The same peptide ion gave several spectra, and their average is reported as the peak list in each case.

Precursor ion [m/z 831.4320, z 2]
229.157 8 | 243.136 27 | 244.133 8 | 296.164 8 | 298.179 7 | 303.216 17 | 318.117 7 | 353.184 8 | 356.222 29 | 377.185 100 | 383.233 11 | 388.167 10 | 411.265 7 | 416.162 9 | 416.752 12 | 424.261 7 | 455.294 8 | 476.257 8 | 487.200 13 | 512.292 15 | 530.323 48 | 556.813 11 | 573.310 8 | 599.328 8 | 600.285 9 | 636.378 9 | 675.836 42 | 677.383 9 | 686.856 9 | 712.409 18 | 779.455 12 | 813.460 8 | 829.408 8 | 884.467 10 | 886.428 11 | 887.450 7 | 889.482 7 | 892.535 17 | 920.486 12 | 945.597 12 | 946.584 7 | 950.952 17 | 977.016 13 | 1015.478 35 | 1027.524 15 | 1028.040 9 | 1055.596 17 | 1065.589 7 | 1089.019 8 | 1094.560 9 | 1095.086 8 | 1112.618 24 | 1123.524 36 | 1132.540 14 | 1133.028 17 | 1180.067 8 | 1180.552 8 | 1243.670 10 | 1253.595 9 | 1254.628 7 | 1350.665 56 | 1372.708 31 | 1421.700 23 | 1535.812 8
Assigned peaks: 556.813 [b11^2] | 686.856 [b13^2] | 779.455 [b8] | 892.535 [b9] | 1055.596 [b10] | 1112.618 [b11] | 1243.670 [b12] | 1372.708 [b13]
Top hit: SLVSAHLALYGMELAS (probable, 90%)
Modified residues: none
Monoisotopic mass: 1660.8494 Da
Share of listed intensity explained: 13%
Protein: Nickel import ATP-binding protein NikD (nikD, P33593)
Protein positions: 239-254

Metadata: The origin of the sample is Escherichia coli. The technique used to fragment the peptides was HCD.